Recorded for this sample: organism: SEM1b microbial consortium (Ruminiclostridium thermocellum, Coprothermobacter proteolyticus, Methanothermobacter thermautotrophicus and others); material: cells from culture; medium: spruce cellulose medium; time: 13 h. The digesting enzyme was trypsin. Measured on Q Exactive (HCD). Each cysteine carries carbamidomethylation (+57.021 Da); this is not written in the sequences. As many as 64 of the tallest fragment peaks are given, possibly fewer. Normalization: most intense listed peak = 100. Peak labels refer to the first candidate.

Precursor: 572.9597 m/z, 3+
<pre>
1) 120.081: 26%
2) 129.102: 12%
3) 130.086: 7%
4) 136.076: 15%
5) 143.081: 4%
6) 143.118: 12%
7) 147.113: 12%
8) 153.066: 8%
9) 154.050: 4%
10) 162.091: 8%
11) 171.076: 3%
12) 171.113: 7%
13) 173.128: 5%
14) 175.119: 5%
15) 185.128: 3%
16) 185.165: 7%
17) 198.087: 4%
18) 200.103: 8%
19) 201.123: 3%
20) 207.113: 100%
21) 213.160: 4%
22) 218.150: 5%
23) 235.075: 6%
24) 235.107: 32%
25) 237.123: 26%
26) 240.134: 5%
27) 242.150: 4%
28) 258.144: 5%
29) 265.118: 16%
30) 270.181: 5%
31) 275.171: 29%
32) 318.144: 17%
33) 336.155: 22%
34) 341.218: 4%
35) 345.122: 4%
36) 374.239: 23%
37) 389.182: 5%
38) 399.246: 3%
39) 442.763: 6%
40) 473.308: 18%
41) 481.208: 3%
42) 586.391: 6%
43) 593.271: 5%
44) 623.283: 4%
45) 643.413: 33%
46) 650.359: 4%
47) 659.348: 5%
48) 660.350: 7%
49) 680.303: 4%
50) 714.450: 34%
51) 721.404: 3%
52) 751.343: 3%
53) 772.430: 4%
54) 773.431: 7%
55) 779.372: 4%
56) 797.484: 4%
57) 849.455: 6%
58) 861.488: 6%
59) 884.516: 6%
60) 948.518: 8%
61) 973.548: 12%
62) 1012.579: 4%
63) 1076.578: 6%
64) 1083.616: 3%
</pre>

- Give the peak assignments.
  147.11 y1 +K | 218.15 y2 +A | 275.17 y3 +G | 374.24 y4 +V | 473.31 y5 +V | 586.39 y6 +I | 643.41 y7 +G | 714.45 y8 +A | 861.49 y9 +M[+15.9949] | 948.52 y10 +S | 1076.58 y12 +GA | 235.11 b2 +SF | 336.16 b3 +T | 129.10 y1-H2O | 130.09 y1-NH3 | 201.12 y2-NH3 | 258.14 y3-NH3 | 797.48 y9-CH4SO | 884.52 y10-CH4SO | 1012.58 y12-CH4SO | 1083.62 y13-CH4SO | 318.14 b3-H2O | 481.21 b4-H2O | 623.28 b6-H2O | 680.30 b7-H2O | 751.34 b8-H2O | 207.11 a2 | 143.08 internal AA | 143.12 internal GI-CO | 171.11 internal GI | 185.17 internal IV-CO | 200.10 internal AAG | 213.16 internal IV | 235.08 internal SM[+15.9949] | 237.12 internal TY-CO | 242.15 internal AGI | 265.12 internal TY | 270.18 internal GIV | 341.22 internal AGIV | 389.18 internal M[+15.9949]AGI | 120.08 F immonium | 136.08 Y immonium

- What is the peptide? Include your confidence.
  SFTYAAGASM[+15.9949]AGIVVGAK
Est. probability: 99%